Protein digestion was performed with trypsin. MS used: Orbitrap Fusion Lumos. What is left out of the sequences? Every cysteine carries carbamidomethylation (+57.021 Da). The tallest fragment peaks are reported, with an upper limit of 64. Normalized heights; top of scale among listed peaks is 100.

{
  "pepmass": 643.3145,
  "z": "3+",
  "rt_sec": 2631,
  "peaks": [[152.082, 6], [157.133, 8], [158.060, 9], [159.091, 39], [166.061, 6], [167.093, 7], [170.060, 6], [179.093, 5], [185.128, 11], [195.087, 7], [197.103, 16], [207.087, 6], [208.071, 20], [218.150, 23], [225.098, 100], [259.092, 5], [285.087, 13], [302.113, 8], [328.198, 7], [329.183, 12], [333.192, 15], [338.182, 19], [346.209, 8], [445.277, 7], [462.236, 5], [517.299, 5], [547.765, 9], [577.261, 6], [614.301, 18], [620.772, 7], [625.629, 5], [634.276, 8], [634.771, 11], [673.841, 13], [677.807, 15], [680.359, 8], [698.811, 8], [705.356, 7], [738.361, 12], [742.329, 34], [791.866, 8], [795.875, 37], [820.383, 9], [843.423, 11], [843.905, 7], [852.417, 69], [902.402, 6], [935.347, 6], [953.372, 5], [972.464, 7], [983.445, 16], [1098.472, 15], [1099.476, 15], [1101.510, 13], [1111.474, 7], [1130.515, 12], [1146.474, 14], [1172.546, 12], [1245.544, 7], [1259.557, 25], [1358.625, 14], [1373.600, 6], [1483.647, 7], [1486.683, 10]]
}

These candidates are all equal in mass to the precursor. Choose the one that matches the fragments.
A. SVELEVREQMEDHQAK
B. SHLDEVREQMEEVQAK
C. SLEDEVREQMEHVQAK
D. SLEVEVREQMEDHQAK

Choose B, SHLDEVREQMEEVQAK. Matched b and y ions: 3 for A, 14 for B, 6 for C and 3 for D.

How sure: very strong
Labelled peaks: 197.103 a2 | 207.087 b2-H2O | 218.150 y2 | 225.098 b2 | 259.092 int(EE) | 328.198 y3-H2O | 329.183 y3-NH3 | 338.182 b3 | 346.209 y3 | 445.277 y4 | 547.765 b9++ | 614.301 y15+++ | 673.841 y11++ | 677.807 b11++ | 738.361 y12++ | 742.329 b12++ | 791.866 b13++ | 795.875 y13++ | 843.905 y14-NH3++ | 852.417 y14++ | 1483.647 b12
Probable second peptide in the scan: WDYDKDEWK, charge 2, m/z 642.78; its peaks: 302.113 b2 | 333.192 y2 | 462.236 y3 | 577.261 y4 | 705.356 y5 | 820.383 y6 | 983.445 y7 | 1098.472 y8